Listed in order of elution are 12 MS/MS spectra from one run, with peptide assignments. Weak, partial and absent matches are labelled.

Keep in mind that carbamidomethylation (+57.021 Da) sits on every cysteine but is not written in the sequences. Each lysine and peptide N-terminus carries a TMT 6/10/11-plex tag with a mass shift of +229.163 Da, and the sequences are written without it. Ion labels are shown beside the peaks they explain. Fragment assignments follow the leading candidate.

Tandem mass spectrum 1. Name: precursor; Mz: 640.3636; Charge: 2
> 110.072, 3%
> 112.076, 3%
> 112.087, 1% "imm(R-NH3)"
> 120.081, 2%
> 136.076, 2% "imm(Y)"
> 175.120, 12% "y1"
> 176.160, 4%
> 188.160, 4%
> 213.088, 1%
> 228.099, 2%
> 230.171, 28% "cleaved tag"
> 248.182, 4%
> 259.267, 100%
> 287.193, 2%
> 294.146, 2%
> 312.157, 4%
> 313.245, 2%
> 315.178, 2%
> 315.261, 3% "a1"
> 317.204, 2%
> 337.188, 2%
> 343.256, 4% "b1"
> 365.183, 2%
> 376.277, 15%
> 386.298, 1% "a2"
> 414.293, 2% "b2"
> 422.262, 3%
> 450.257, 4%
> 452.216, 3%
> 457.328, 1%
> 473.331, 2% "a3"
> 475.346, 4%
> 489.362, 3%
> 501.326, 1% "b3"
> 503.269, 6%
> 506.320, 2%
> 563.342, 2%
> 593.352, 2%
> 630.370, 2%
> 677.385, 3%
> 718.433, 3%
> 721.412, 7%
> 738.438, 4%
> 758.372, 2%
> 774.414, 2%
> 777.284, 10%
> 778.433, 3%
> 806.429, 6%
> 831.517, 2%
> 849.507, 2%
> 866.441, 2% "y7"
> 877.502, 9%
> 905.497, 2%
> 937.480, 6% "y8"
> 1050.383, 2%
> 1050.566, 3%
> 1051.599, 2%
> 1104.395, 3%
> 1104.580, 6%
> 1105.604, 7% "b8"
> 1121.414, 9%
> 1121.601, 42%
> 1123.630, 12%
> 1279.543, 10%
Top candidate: LASYLDNVR, 0.40; else anything else, 0.60
Further peaks fit a co-eluting peptide: GYINEVK, 2+, precursor 640.88. Ions: y1 376.277, b2 450.257, y2 475.346, b3 563.342, b4 677.385, y4 718.433, b5 806.429, y5 831.517, b6 905.497

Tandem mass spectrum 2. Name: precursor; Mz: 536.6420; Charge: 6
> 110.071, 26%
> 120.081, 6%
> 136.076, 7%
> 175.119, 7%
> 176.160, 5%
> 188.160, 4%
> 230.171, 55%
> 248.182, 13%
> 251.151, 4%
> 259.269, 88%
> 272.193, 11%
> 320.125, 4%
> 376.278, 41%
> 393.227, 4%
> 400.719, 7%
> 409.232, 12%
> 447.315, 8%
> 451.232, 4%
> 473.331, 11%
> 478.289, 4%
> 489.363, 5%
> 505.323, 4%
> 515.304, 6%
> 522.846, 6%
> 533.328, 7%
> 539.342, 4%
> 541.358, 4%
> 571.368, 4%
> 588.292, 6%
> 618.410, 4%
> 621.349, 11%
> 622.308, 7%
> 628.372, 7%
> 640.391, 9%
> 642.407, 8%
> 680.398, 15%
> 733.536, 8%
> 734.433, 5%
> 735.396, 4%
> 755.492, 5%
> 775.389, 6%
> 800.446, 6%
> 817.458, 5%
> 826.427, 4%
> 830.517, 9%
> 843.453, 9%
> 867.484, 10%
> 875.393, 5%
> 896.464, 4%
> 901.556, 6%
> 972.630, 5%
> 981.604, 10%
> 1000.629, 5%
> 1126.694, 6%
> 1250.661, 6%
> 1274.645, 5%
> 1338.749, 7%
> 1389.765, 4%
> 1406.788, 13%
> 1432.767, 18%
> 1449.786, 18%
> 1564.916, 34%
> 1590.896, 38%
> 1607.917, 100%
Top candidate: unassigned

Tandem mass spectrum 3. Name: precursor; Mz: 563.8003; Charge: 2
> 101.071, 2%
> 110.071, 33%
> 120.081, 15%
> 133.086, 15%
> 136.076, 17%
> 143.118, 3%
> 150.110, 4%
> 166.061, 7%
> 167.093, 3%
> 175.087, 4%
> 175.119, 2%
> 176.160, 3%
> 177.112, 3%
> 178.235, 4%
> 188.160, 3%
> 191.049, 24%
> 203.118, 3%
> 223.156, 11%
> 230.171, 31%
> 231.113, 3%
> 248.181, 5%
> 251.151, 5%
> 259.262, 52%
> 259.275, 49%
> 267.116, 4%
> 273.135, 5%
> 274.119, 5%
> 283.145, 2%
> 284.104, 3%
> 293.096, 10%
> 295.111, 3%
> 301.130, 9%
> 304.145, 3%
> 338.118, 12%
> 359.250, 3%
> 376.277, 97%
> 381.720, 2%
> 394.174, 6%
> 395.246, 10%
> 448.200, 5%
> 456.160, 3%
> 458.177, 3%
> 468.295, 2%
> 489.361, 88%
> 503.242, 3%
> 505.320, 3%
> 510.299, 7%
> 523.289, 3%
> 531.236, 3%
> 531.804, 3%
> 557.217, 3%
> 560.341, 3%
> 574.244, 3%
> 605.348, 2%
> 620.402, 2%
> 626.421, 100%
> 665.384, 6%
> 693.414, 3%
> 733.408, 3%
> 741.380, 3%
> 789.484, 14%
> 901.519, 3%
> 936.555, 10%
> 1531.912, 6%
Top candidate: not identified

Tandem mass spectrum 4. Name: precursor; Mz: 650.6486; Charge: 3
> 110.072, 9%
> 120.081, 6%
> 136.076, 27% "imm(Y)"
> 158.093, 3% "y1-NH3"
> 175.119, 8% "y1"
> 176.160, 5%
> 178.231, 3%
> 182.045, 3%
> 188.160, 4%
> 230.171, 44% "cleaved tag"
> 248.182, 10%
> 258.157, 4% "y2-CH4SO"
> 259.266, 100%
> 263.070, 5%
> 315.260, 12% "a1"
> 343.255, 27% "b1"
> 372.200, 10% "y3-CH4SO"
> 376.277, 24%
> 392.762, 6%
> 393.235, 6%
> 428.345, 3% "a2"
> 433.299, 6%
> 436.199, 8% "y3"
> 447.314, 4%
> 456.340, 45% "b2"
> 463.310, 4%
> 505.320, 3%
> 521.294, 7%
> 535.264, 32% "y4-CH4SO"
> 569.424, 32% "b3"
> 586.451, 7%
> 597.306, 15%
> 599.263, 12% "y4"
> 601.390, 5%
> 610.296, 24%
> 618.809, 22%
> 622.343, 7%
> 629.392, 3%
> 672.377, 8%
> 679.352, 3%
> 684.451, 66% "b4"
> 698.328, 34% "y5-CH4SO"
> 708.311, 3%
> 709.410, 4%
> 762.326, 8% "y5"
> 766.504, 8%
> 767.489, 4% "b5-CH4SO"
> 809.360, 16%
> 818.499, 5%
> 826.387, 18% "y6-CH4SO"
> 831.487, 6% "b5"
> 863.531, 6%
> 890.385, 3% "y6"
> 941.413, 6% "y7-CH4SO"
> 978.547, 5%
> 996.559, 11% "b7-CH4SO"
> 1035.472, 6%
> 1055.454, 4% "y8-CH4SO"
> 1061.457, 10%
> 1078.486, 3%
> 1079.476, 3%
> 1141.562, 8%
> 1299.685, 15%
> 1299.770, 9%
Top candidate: ILLDM(ox)NDQYYNM(ox)R, 0.99
Monoisotopic mass: 1948.9226 Da
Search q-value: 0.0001
Taxon: Bacillus subtilis

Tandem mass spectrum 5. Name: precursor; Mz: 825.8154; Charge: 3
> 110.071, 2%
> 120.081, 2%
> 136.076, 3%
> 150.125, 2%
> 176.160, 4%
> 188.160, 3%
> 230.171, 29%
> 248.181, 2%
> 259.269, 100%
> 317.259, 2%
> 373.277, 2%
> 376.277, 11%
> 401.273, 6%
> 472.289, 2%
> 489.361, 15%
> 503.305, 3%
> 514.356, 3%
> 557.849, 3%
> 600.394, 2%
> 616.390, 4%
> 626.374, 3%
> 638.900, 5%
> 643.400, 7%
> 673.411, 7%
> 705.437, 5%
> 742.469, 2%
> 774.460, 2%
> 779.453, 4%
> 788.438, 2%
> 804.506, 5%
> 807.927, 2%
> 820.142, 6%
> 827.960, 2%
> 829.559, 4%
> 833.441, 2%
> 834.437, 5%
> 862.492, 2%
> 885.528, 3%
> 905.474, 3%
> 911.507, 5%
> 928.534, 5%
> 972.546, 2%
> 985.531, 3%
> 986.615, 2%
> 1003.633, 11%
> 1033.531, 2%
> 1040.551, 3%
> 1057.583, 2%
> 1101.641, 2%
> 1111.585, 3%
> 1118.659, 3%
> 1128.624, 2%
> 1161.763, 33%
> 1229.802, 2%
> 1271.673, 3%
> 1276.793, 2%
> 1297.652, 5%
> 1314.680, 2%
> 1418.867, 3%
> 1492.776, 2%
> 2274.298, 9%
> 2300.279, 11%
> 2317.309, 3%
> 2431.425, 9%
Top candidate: not identified

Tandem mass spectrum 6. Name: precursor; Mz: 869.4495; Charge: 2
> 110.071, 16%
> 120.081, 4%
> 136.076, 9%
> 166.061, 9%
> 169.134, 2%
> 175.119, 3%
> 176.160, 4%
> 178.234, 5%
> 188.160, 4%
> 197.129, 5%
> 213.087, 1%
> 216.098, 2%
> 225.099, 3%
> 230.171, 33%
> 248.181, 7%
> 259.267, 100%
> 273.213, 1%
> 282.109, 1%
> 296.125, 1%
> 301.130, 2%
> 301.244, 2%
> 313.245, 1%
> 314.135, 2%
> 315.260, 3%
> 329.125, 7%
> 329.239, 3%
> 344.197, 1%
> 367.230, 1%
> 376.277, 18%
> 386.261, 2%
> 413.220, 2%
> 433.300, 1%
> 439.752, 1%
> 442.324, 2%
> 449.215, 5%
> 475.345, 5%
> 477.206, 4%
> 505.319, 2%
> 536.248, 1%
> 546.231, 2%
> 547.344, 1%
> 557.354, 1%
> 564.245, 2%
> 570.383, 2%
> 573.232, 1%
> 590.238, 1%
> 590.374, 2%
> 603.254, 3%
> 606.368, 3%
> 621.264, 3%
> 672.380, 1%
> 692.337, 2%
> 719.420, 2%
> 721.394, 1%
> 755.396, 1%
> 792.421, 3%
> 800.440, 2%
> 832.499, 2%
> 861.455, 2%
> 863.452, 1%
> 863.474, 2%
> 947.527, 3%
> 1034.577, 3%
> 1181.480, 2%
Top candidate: none found

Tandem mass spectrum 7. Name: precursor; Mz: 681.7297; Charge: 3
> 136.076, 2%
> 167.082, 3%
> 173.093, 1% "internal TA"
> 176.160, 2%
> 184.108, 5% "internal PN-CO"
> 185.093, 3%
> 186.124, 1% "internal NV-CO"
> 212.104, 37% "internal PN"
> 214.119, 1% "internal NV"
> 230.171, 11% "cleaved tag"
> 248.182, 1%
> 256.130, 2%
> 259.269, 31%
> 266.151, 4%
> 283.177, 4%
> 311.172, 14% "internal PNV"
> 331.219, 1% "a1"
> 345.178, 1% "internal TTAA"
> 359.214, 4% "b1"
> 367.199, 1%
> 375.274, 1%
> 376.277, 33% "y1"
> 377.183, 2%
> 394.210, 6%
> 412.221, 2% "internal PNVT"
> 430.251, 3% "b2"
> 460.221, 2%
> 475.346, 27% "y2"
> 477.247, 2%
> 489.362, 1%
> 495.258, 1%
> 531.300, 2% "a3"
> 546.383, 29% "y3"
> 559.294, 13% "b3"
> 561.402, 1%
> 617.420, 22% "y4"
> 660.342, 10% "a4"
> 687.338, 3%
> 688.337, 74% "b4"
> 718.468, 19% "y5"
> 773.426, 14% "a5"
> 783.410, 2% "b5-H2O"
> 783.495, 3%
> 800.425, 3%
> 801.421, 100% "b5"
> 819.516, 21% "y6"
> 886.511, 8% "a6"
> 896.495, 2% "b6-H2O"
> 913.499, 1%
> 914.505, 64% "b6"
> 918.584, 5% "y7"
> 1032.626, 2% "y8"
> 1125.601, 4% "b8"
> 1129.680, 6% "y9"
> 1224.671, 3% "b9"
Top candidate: EAEELIPNVTTAAVK, 0.99
Monoisotopic mass: 2042.1665 Da
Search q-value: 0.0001
Taxon: Bacillus subtilis

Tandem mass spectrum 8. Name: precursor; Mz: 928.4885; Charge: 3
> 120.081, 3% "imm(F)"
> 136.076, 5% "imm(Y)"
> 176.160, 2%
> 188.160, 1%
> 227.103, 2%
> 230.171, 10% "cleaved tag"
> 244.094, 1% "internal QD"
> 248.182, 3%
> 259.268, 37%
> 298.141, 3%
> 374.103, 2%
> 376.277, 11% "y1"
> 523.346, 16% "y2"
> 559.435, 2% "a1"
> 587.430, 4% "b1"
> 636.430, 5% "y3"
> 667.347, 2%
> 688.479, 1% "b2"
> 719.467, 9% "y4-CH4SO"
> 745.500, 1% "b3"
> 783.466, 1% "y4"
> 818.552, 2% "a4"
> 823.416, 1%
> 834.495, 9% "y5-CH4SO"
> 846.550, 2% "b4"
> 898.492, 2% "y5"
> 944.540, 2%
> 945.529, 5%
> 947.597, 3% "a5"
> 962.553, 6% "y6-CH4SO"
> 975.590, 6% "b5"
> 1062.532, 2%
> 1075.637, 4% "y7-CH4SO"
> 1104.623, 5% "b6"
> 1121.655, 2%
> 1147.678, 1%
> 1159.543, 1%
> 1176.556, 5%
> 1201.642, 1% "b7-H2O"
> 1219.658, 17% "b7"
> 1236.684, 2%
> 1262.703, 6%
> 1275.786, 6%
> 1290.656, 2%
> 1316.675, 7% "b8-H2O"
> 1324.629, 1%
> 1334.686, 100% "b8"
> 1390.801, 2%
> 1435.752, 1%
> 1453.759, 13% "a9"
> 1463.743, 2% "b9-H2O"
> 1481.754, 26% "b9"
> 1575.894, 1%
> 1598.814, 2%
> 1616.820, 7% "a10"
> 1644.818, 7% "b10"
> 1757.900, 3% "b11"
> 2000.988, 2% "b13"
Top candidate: KTGTEEDDFYLQDM(ox)IFK, 0.99
Monoisotopic mass: 2782.4344 Da
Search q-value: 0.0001
Taxon: Bacillus subtilis

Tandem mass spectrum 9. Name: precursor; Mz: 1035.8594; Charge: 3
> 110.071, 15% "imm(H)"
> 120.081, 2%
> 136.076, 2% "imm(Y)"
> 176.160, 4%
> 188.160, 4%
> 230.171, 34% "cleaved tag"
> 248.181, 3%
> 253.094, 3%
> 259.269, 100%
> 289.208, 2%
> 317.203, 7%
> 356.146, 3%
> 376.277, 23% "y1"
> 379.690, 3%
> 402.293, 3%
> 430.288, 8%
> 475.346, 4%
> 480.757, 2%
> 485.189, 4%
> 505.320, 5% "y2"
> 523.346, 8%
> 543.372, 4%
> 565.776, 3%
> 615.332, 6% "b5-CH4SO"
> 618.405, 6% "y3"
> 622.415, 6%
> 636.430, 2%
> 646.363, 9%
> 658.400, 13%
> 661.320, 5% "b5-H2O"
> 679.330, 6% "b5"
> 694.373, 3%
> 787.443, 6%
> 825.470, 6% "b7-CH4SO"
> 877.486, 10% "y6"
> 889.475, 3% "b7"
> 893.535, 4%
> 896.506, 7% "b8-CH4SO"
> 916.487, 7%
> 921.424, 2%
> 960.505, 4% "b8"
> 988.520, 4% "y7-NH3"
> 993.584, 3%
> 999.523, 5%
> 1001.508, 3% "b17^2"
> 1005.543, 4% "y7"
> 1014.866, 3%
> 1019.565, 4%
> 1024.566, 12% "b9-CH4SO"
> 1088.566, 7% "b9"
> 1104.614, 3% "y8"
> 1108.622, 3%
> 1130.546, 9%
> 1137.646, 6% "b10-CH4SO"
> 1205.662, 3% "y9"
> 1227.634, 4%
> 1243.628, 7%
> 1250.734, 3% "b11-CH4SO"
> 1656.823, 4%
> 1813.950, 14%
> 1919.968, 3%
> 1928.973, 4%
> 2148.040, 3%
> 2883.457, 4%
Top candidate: GTGM(ox)SPLAQILHDNGYTVQGSDIEK, 0.90
Monoisotopic mass: 3104.5854 Da
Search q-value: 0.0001
Taxon: Bacillus subtilis

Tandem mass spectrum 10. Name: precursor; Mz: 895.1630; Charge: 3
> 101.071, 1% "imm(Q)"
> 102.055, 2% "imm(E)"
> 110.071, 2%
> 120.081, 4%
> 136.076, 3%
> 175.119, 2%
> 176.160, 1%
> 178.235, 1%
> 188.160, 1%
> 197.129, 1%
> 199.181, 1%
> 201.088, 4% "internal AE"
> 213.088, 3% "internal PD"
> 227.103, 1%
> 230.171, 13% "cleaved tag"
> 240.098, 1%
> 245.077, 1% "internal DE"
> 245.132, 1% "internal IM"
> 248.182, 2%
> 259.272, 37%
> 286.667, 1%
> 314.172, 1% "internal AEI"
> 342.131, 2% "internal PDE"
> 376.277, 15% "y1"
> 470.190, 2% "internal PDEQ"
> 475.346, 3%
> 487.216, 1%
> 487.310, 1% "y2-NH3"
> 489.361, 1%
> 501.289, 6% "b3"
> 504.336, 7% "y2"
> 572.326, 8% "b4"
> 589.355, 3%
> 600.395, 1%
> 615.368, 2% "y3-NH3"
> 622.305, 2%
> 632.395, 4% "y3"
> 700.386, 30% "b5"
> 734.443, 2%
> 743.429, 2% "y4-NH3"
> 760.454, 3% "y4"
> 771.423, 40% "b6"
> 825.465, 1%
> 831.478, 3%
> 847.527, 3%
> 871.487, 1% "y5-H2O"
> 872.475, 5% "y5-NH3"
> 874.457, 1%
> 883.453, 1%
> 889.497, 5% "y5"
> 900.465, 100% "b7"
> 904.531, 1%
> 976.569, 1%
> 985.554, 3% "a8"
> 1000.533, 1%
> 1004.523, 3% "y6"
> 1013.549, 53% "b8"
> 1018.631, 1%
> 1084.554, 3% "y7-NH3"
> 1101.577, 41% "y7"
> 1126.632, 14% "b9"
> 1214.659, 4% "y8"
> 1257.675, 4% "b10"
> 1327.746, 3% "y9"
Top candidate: EAAAQAEIIMVLLPDEQQQK, 0.99
Monoisotopic mass: 2682.4668 Da
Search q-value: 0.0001
Taxon: Bacillus subtilis

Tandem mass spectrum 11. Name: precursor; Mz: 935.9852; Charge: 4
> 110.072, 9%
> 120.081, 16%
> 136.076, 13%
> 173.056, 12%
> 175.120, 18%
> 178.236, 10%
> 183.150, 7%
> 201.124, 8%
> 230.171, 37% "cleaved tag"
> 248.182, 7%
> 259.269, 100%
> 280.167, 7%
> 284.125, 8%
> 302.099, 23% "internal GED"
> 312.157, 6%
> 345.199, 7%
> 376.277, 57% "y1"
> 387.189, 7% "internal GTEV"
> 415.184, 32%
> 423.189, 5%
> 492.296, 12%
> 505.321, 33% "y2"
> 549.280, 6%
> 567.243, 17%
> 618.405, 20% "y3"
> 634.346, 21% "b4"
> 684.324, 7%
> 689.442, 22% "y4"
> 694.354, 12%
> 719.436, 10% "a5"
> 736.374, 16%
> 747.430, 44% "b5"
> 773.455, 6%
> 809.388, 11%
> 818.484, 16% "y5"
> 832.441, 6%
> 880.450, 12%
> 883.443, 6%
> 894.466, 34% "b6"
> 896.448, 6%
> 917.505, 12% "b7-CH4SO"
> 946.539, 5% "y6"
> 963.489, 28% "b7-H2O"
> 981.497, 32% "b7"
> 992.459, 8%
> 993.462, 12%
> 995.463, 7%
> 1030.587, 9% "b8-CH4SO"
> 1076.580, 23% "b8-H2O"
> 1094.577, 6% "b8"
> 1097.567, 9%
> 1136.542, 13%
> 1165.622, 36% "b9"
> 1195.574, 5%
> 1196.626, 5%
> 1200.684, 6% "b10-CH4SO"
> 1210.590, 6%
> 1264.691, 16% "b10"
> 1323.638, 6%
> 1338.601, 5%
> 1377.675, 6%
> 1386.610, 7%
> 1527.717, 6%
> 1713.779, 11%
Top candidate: SIM(ox)GLM(ox)SLAVSTGTEVTLIAQGEDEQEALEK, 0.90
Monoisotopic mass: 3739.9153 Da
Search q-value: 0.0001
Taxon: Bacillus subtilis

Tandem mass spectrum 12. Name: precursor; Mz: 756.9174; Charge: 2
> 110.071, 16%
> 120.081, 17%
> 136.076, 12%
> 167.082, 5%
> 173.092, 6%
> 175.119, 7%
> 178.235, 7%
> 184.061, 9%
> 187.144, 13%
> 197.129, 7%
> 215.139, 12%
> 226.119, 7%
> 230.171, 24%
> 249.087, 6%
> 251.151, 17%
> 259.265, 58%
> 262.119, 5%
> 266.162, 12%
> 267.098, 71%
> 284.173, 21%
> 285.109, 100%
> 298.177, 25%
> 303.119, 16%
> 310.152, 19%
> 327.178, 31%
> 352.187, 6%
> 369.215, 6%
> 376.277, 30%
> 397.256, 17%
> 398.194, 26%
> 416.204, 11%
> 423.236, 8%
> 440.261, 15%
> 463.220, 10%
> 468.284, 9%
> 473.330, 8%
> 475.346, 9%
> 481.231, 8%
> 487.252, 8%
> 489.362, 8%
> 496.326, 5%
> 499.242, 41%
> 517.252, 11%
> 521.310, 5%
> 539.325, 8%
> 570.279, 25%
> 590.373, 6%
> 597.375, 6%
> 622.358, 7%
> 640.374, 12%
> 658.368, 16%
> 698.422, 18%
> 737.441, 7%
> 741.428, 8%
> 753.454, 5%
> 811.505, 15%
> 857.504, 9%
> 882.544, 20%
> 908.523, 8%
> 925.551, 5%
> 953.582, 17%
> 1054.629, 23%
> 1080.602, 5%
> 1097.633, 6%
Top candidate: no confident match

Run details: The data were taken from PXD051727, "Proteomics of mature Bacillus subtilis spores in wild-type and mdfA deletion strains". Source organism: Bacillus subtilis PY79. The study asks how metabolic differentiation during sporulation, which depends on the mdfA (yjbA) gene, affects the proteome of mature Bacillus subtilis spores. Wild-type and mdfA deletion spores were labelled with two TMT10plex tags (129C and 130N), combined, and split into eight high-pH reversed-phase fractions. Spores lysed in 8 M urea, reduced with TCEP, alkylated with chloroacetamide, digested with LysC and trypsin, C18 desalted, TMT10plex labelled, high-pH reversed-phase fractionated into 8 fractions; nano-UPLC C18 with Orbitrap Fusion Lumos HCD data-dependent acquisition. Recorded for this sample: strain: PY79; material: mature spores; extract: high pH reversed-phase peptide fraction; fraction: 3. The protease here was trypsin.